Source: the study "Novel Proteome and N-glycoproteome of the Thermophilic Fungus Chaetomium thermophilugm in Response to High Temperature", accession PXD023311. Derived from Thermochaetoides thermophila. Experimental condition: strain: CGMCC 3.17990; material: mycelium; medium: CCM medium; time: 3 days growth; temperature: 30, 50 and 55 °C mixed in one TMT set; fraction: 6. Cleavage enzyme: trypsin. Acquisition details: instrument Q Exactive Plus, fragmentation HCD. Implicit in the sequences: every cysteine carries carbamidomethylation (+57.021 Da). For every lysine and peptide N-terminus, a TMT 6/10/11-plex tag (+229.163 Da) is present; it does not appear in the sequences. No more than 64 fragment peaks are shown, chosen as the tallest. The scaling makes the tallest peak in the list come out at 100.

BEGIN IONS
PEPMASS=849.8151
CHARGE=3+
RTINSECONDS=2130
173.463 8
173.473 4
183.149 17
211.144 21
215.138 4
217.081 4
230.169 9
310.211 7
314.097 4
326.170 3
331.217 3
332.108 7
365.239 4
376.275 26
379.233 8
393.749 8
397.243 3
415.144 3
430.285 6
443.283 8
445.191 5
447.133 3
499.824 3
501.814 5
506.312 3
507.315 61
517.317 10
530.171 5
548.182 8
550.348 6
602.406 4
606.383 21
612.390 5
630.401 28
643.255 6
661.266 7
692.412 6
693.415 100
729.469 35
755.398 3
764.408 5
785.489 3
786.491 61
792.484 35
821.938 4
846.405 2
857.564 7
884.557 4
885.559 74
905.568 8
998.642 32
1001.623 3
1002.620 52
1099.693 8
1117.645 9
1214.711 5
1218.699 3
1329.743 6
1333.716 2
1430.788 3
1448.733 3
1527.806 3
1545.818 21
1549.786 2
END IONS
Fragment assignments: 376.275 -> y1 | 507.315 -> y2 | 606.383 -> y3 | 693.415 -> y4 | 792.484 -> y5 | 905.568 -> y6 | 1002.620 -> y7 | 501.814 -> y7^2+ | 1117.645 -> y8 | 1218.699 -> y9 | 1333.716 -> y10 | 1549.786 -> y12 | 331.217 -> b1 | 430.285 -> b2 | 517.317 -> b3 | 630.401 -> b4 | 729.469 -> b5 | 786.491 -> b6 | 885.559 -> b7 | 998.642 -> b8 | 1099.693 -> b9 | 1214.711 -> b10 | 1329.743 -> b11 | 1430.788 -> b12 | 1545.818 -> b13 | 612.390 -> b4-H2O | 1527.806 -> b13-H2O | 602.406 -> a4 | 857.564 -> a7 | 183.149 -> internal PL-CO | 211.144 -> internal PL | 215.138 -> internal LT | 217.081 -> internal TD | 310.211 -> internal PLV | 314.097 -> internal TDD-H2O | 326.170 -> internal DPL | 332.108 -> internal TDD | 397.243 -> internal PLVS | 445.191 -> internal LTDD | 447.133 -> internal DDTD | 230.169 -> tag ion
First choice: TVSIVGVLTDDTDPLVSVMK
Confidence: 99%
Mods: only the fixed ones
Calculated monoisotopic mass: 2546.4283 Da
Error: -1.9 ppm
Share of listed intensity explained: 86%
Backbone bonds with an ion: 19 of 19
Source protein: 26S proteasome regulatory subunit 4 homolog (CTHT_0068820, G0SH60)
Residues: 175-194
Precursor neutral mass: 2546.423 Da
Order not fixed by the main ion series: none